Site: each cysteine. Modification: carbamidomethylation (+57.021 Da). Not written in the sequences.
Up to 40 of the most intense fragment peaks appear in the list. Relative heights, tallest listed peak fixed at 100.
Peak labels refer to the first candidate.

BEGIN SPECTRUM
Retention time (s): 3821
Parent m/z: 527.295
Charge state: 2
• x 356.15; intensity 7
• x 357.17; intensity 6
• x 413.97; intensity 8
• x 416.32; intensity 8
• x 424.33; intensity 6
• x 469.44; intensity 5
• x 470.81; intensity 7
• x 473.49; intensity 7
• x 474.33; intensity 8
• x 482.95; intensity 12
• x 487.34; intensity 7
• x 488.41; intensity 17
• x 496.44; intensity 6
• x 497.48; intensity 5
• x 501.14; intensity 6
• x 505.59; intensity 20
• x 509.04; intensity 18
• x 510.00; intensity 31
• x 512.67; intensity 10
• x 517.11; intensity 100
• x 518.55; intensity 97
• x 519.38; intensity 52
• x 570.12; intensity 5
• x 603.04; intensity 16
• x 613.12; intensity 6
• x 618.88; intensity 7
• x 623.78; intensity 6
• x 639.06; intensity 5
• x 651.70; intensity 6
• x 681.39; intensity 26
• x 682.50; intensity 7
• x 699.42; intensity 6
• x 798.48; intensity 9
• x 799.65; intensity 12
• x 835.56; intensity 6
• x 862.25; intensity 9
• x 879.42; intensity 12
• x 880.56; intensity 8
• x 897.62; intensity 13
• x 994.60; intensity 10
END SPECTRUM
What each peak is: y5 = 699.42, y6 +V = 798.48, y7 +V = 897.62, b5 = 681.39, b7 +PT = 879.42, y3-NH3 = 356.15, parent-H2O^2+ = 518.55
Candidate: RVVYYPTR [near certain]
PTMs: none | Formula: C49H76N14O12 | Theoretical neutral mass: 1052.5767 Da | Bond coverage: 5 of 7 | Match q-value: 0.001

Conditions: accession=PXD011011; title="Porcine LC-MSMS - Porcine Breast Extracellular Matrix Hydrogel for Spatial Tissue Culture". In terms of species, the sample is from Sus scrofa domesticus. The sample: material: decellularized breast fatty tissue extracellular matrix. Proteins were subjected to digestion with trypsin. The peptides were measured on LTQ Orbitrap Elite. MS2 resolution: low (0.5 m/z tolerance).